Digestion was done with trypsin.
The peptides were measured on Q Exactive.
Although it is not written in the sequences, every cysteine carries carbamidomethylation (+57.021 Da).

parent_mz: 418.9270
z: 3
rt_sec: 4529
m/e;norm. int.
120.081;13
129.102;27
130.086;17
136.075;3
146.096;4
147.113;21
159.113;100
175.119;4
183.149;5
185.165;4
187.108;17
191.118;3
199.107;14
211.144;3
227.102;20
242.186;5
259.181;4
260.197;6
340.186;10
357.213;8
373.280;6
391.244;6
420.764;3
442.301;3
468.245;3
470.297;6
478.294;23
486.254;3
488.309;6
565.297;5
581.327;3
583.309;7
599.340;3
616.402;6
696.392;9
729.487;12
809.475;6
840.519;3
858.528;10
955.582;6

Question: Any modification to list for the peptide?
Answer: No modification to report.

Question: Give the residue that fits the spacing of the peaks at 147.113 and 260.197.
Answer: The two peaks differ by 113.084; this matches leucine or isoleucine (L/I), residue mass 113.084.

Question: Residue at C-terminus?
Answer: Lysine, i.e. K.

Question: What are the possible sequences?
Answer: SVLPELKDILK (very strong)

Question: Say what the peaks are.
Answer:
ion	m/z
y1	147.113
y2	260.197
y3	373.280
y4	488.309
y5	616.402
y6	729.487
y7	858.528
y8	955.582
y8(2+)	478.294
b2	187.108
y1-H2O	129.102
y1-NH3	130.086
y2-H2O	242.186
y4-H2O	470.297
y7-H2O	840.519
y7-H2O(2+)	420.764
a2	159.113
LP-CO internal	183.149
PE-CO internal	199.107
LP internal	211.144
PE internal	227.102
LPE internal	340.186
LKD internal	357.213
ELKD internal	486.254
PELKD internal	583.309
PELKDI internal	696.392